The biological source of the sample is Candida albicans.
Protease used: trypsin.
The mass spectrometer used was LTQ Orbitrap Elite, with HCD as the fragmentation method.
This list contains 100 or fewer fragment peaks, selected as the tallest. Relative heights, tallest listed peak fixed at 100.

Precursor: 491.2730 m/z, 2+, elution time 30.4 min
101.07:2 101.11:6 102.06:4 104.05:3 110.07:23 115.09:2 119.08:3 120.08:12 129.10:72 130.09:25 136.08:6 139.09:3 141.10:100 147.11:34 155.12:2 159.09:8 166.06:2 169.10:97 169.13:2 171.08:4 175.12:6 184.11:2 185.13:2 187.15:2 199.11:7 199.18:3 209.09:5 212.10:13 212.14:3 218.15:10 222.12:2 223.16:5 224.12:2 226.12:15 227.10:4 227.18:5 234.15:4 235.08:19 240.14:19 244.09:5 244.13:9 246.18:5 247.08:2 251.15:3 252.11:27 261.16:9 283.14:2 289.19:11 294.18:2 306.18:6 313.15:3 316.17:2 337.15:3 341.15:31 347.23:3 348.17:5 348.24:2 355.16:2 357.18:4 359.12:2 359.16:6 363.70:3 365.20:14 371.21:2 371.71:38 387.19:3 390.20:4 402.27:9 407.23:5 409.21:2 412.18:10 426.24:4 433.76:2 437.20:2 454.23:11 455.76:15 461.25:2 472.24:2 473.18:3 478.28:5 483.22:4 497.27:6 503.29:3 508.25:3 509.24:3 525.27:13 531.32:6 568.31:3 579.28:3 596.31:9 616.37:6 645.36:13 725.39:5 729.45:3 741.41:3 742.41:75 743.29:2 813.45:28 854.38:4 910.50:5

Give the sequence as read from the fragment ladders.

A precursor at m/z 491.2730 with charge 2+ means a neutral mass of 980.531 Da.

Beginning at water plus a proton (19.018), read the y ions from the C-terminus:
y1 147.11: +128.09 = K
y2 218.15: +71.04 = A
y3 289.19: +71.04 = A
y4 402.27: +113.08 = L/I
y5 531.32: +129.05 = E
y6 645.36: +114.04 = N
y7 742.41: +97.05 = P
y8 813.45: +71.04 = A
y9 910.50: +97.05 = P
Remainder from the last y ion to MH+: 71.04 = A

b ions read from the N-terminal end; the starting point is a proton (1.007):
b2 169.10: +168.09 = a gap that fits A + P (order open)
b3 240.14: +71.04 = A

Sequence matched: APAPNEIAAK (theoretical mass 980.529 Da). The steps do not tell L from I, so the letters chosen there are not shown by the ladders.

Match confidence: 99%
Ion assignments: 141.10 a2, 169.10 b2, 742.41 y7, 129.10 y1-H2O, 371.71 y7 2+, 147.11 y1, 341.15 internal-PNE, 813.45 y8, 130.09 y1-NH3, 240.14 b3, 455.76 y9 2+, 212.10 internal-PN, 525.27 internal-PNEIA, 645.36 y6, 289.19 y3, 454.23 internal-PNEI, 412.18 internal-APNE, 218.15 y2, 402.27 y4, 596.31 internal-PNEIAA, 531.32 y5, 101.11 immonium K, 244.09 internal-NE, 910.50 y9, 407.23 y8 2+, 102.06 immonium E, 357.18 internal-NEI, 509.24 internal-PAPNE, 212.14 a3, 184.11 internal-PN-CO, 222.12 b3-H2O, 185.13 internal-IA, 283.14 internal-APN